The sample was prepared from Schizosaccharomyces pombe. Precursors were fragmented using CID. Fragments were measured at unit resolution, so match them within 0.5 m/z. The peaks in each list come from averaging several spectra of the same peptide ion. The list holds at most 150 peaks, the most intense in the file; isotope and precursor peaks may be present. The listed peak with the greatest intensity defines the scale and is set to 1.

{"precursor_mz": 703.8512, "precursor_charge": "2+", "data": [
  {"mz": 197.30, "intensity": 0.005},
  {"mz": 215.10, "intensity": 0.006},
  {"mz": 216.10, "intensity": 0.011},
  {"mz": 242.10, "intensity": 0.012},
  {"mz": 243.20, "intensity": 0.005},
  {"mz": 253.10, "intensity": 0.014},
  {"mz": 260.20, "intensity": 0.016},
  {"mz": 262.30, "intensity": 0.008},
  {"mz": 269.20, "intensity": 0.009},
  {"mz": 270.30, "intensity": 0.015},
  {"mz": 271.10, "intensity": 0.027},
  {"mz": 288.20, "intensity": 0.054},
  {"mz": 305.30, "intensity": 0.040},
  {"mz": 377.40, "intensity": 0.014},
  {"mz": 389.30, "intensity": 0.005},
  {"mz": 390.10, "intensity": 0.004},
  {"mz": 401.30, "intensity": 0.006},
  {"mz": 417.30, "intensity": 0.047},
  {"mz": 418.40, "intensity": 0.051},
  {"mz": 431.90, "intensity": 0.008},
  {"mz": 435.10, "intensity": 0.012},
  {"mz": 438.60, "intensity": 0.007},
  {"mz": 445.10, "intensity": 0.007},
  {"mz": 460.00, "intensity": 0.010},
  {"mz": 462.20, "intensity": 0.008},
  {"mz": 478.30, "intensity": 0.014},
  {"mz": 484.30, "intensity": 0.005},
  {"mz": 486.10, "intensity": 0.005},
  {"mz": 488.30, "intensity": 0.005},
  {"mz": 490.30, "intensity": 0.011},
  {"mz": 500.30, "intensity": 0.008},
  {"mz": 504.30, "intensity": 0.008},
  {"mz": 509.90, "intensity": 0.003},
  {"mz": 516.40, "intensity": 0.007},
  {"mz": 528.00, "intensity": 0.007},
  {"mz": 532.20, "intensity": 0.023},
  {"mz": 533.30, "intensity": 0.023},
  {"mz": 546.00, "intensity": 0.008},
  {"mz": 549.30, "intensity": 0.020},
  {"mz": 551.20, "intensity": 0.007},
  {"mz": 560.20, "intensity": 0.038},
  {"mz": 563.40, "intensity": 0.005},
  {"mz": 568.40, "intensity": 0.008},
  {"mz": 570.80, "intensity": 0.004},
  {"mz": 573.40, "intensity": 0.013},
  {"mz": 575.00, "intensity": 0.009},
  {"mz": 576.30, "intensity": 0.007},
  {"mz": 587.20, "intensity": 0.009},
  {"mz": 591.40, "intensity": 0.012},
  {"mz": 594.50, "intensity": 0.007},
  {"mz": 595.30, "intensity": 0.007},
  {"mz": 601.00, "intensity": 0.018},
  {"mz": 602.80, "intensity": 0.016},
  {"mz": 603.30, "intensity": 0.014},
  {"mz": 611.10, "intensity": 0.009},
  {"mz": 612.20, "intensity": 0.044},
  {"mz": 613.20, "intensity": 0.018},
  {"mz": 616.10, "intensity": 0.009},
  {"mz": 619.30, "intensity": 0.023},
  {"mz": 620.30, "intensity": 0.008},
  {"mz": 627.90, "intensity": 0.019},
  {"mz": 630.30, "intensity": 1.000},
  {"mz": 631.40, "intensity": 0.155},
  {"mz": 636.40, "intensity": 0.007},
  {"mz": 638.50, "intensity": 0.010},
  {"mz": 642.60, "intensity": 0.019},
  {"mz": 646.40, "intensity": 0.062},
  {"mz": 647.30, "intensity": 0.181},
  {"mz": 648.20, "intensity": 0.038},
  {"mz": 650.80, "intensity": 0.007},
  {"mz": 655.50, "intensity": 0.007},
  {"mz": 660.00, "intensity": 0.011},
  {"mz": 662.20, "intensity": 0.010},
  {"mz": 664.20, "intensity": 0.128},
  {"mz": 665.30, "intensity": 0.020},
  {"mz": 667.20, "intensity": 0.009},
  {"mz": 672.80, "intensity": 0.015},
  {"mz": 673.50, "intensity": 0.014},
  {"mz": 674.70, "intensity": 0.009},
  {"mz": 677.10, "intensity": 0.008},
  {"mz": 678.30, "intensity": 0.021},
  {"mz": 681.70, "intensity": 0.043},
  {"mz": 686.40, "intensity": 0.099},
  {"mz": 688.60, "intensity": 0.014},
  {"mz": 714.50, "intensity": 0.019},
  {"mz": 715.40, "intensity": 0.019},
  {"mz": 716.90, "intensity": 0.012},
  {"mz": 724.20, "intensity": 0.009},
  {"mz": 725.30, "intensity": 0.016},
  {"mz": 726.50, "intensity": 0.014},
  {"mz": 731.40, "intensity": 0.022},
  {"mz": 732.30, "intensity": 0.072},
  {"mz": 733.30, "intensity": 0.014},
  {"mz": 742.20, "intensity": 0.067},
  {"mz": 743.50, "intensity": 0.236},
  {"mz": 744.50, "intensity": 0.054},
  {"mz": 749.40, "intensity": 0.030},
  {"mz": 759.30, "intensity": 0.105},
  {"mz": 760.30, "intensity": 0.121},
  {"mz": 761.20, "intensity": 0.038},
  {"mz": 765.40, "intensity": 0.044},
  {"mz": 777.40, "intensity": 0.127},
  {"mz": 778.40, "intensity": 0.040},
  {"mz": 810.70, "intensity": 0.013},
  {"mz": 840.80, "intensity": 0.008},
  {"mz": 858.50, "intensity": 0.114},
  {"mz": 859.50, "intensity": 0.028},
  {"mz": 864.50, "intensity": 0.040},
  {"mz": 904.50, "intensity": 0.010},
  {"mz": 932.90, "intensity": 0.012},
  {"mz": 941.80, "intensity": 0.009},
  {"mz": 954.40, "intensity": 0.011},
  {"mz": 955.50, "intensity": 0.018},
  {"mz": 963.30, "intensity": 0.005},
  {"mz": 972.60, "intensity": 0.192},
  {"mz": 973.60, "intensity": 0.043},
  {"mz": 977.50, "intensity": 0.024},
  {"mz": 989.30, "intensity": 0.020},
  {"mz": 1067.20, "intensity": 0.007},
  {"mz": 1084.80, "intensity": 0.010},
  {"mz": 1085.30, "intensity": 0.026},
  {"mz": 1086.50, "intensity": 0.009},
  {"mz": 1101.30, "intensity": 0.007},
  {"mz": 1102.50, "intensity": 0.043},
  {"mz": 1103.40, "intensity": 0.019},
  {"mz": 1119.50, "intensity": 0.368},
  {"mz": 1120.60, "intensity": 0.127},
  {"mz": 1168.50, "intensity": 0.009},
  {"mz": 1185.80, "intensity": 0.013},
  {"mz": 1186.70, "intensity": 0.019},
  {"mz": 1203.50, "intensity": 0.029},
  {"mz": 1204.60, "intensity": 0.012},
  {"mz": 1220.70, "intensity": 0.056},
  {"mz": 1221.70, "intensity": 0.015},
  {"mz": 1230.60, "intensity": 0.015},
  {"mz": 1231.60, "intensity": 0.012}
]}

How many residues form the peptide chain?
Its length is 12 residues.

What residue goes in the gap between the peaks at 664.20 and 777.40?
The residue mass of leucine or isoleucine (L/I) is 113.08, which matches the gap of 113.20.

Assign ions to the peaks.
305.30  y3 +TGK
418.40  y4 +L
533.30  y5 +D
630.30  y6 +P
743.50  y7 +I
858.50  y8 +D
972.60  y9 +N
1119.50  y10 +F
1220.70  y11 +T
549.30  b4
664.20  b5 +D
777.40  b6 +I
989.30  b8 +PD
417.30  b3-H2O
532.20  b4-NH3
646.40  b5-H2O
647.30  b5-NH3
759.30  b6-H2O
760.30  b6-NH3
749.40  a6
631.40  y6+i
648.20  b5-NH3+i
665.30  b5+i
744.50  y7+i
761.20  b6-NH3+i
778.40  b6+i
859.50  y8+i
973.60  y9+i
1120.60  y10+i
1221.70  y11+i

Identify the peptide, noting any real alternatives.
WTFNDIPDLTGK - secure, 99%

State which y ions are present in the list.
y3, y4, y5, y6, y7, y8, y9, y10 and y11.

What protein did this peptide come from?
Uncharacterized oxidoreductase C736.13 (SPCC736.13, O74959), residues 32 to 43.